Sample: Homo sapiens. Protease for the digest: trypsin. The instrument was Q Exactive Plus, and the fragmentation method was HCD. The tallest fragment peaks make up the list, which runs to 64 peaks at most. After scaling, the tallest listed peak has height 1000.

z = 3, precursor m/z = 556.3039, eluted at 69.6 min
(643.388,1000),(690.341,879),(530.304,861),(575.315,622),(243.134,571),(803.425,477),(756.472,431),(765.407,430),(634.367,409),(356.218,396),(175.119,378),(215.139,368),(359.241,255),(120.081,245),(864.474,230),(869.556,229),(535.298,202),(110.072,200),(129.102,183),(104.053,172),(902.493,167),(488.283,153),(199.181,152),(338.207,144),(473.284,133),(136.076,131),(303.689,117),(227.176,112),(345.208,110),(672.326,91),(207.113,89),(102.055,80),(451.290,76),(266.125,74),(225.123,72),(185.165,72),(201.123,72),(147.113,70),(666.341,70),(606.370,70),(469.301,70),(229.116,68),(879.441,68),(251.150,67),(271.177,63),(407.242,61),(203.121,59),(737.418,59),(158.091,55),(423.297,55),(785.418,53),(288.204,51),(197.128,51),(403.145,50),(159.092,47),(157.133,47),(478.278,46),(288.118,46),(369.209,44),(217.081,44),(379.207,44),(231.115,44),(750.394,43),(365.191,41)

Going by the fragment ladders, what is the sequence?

For precursor m/z 556.3039 and charge 3+: neutral mass 1665.890 Da.

From a start of water plus a proton (19.018), the y ions read from the C-terminal end:
y1 175.119: +156.101 = R
y2 288.204: +113.085 = L/I
y3 359.241: +71.037 = A
y4 488.283: +129.042 = E
y5 575.315: +87.032 = S
y6 690.341: +115.026 = D
y7 803.425: +113.084 = L/I
y8 902.493: +99.068 = V
MH+ exceeds the last y ion by 764.40, corresponding to a stretch that the mass alone does not identify

b series (read from the N-terminus; start 1.007, a proton):
b? 407.242: +406.235 = a stretch that the mass alone does not identify
b? 535.298: +128.056 = Q
b? 634.367: +99.069 = V
b? 765.407: +131.040 = M
b? 864.474: +99.067 = V

These singly charged ions give only part of the sequence: (406.235 Da)QVMVLDSEALR. L is written for L/I.

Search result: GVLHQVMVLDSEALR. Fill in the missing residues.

The gap of 406.235 is GVLH, calculated 406.233.
Whole peptide: calculated 1665.887 Da, measured 1665.890.

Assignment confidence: 99%
Peak annotations: immonium E at 102.055 | immonium M at 104.053 | immonium H at 110.072 | a2 at 129.102 | y1-NH3 at 158.091 | y1 at 175.119 | internal LD-CO at 201.123 | internal VM-CO at 203.121 | internal SE at 217.081 | internal LD at 229.116 | internal VM at 231.115 | internal LH at 251.150 | internal HQ at 266.125 | y2-NH3 at 271.177 | internal SEA at 288.118 | y2 at 288.204 | y3 at 359.241 | internal HQV at 365.191 | internal LHQ at 379.207 | internal DSEA at 403.145 | b4 at 407.242 | internal VLHQ at 478.278 | y4 at 488.283 | b5 at 535.298 | y5 at 575.315 | a6 at 606.370 | b6 at 634.367 | y6-H2O at 672.326 | y6 at 690.341 | b7 at 765.407 | y7-H2O at 785.418 | y7 at 803.425 | b8 at 864.474 | y8 at 902.493
Likely co-fragmented peptide: ELLIIGGVAAR (2+), giving b2 at 243.134 | b3 at 356.218 | b4 at 469.301 | y5 at 473.284 | y6 at 530.304 | y7 at 643.388 | y8 at 756.472 | y9 at 869.556